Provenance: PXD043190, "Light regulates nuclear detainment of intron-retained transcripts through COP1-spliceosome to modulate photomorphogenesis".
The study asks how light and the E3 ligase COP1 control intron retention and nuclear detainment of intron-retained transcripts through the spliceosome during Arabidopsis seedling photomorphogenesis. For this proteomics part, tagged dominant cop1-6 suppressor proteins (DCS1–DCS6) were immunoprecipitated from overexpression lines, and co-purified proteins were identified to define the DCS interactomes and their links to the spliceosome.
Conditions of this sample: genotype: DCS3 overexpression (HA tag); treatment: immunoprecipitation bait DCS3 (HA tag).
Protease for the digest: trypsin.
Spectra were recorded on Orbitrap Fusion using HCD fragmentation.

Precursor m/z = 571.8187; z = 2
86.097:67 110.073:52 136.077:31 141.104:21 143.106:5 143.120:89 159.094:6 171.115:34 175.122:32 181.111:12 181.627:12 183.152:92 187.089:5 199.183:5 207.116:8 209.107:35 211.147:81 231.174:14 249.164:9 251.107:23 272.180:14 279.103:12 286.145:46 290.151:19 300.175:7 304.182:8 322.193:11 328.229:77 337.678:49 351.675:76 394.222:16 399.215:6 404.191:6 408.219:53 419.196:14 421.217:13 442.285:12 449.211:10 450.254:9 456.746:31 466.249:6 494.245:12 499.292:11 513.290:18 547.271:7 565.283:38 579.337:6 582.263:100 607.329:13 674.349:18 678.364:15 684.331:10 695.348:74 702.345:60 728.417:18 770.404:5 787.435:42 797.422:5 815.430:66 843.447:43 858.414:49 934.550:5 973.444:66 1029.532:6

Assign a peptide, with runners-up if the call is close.
HAIQDHLPIV (0.99)

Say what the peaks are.
immonium L/I 86.097
immonium H 110.073
a2 181.111
b2 209.107
y2 231.174
b3-H2O 304.182
b3 322.193
y3 328.229
b6(2+) 351.675
b7-H2O(2+) 399.215
b7(2+) 408.219
b4 450.254
b8(2+) 456.746
internal IQDH 494.245
b9(2+) 513.290
b5-H2O 547.271
b5 565.283
a6 674.349
b6-H2O 684.331
b6 702.345
a7 787.435
b7-H2O 797.422
b7 815.430
y8 934.550

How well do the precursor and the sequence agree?
m/z (calc) = 571.8195; error = -1.4 ppm.

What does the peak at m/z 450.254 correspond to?
The peak at m/z 450.254 is the ion b4, which here means the first 4 residues (HAIQ), charge 1+.